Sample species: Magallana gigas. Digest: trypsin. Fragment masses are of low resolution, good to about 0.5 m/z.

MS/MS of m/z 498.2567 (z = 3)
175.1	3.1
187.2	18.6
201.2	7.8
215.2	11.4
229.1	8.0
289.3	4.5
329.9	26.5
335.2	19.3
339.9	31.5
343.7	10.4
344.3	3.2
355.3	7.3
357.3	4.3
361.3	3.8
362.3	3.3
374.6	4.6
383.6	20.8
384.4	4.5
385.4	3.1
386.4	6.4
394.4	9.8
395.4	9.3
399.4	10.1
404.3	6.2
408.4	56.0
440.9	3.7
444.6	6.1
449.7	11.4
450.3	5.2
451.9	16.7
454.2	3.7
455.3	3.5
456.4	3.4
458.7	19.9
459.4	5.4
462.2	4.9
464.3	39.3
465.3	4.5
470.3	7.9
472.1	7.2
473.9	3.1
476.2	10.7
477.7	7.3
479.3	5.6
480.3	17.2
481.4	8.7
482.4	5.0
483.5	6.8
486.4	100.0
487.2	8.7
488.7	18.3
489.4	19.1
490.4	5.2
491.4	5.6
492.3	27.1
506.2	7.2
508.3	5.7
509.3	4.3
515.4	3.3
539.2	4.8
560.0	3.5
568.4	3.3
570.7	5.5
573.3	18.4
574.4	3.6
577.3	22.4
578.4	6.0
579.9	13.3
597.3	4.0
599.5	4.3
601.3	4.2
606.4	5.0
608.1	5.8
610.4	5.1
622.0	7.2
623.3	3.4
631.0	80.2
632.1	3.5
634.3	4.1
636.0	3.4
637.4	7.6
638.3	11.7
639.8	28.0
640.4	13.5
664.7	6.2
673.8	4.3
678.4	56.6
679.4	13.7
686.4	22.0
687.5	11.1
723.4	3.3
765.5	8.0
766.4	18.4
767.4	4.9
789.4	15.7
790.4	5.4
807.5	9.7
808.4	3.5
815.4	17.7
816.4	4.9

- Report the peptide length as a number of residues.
  Peptide length = 13 residues.

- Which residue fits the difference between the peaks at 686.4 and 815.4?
  Observed difference: 129.0. Matching residue: glutamate (E). Residue mass: 129.0.

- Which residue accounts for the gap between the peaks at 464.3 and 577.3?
  The gap equals 113.0 and corresponds to leucine or isoleucine (L/I), which has a residue mass of 113.1.

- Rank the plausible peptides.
    TLKDDLETIEGMK, 99%

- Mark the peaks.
  187.2 → a2
215.2 → b2
335.2 → y3
339.9 → y6 2+
343.7 → b6 2+
399.4 → b7-H2O 2+
404.3 → y7 2+
408.4 → b7 2+
449.7 → b8-H2O 2+
451.9 → y8-H2O 2+
458.7 → b8 2+
464.3 → y4
465.3 → y4 M+1
492.3 → parent-H2O 3+
573.3 → b5
574.4 → b5 M+1
577.3 → y5
578.4 → y5 M+1
579.9 → b10 2+
631.0 → y11-H2O 2+
639.8 → y11 2+
678.4 → y6
679.4 → y6 M+1
686.4 → b6
687.5 → b6 M+1
789.4 → y7-H2O
807.5 → y7
808.4 → y7 M+1
815.4 → b7
816.4 → b7 M+1

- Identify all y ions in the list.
  y3, y4, y5, y6, y7 and y11.

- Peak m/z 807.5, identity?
  The peak at m/z 807.5 is the ion y7, which here means the last 7 residues (ETIEGMK), charge 1+.

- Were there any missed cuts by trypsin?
  Count: 1. Location: after K3.

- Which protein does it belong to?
  Heat shock protein 60 (A0A8W8MC43), residues 203 to 215; number of other genes with the same peptide: 2.